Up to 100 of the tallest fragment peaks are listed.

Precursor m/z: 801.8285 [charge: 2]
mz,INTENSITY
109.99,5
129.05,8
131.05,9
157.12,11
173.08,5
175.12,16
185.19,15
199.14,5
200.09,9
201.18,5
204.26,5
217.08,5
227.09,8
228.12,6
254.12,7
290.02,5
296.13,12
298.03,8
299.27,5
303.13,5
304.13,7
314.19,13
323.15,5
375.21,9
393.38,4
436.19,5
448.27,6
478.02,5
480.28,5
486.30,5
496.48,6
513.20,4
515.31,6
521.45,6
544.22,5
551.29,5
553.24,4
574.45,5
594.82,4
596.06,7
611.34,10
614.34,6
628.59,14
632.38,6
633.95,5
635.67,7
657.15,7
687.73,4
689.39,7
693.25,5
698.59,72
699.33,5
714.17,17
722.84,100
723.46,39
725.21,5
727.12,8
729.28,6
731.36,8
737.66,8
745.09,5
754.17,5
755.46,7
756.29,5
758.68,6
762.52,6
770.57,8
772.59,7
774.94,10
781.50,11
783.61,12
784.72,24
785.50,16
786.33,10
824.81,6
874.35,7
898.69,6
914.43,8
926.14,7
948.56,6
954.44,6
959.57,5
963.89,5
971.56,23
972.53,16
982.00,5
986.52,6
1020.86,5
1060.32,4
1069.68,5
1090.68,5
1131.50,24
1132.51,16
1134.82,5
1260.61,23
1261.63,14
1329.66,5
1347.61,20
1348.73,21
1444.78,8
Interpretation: SAPSEC(+57.02)GESSYSWR
P(correct): 99%
Modified residues: carbamidomethylation on C6; Explained intensity: 41%; Bond coverage: 10 of 13; Observed mass: 1601.642 Da; Residues whose order the peaks leave open: S1-A2, E8-S9, S12-W13
Fragment ions:
| m/z | ion |
|---|---|
| 131.05 | a2 |
| 157.12 | y1-H2O |
| 175.12 | y1 |
| 448.27 | y3 |
| 486.30 | y8(2+) |
| 611.34 | y4 |
| 614.34 | b6-H2O |
| 632.38 | b6 |
| 689.39 | b7 |
| 698.59 | y5 |
| 722.84 | y12(2+) |
| 914.43 | y7 |
| 954.44 | y8-NH3 |
| 971.56 | y8 |
| 972.53 | y8+i |
| 1131.50 | y9 |
| 1132.51 | y9+i |
| 1260.61 | y10 |
| 1261.63 | y10+i |
| 1329.66 | y11-H2O |
| 1347.61 | y11 |
| 1444.78 | y12 |

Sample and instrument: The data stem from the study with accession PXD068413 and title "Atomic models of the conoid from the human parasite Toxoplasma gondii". Organism of origin: Toxoplasma gondii. Cryo-EM structures of the Toxoplasma gondii conoid complexes were determined and conoid proteins identified. Proteomics of isolated conoid preparations (gel-separated, pooled sections) supported protein identification; a single run is deposited. The proteins had been digested by trypsin. The mass spectrometer was Orbitrap Eclipse. Fragment m/z values are accurate only to about 0.5.